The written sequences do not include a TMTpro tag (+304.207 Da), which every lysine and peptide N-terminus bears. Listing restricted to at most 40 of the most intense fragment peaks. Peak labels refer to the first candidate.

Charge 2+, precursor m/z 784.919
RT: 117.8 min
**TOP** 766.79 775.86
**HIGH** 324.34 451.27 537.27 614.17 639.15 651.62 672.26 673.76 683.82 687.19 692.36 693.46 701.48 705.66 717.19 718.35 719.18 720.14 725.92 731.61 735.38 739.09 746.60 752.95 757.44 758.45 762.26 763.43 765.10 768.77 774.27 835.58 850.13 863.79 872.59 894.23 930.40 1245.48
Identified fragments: no ion series assigned
Best match: unidentified
Neutral mass: 1567.823 Da

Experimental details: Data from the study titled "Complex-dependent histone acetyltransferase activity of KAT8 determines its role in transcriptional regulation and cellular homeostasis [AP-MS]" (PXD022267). The sample comes from Homo sapiens. Experimental condition: strain: THP-1; material: cells, anti-FLAG immunoprecipitate; treatment: anti-FLAG pull-down; mixed bait: parental, FLAG-KANSL2, FLAG-KANSL3, FLAG-KAT8. Proteolysis: trypsin. Instrument: Orbitrap Fusion Lumos, CID. Fragment masses are of low resolution, good to about 0.5 m/z.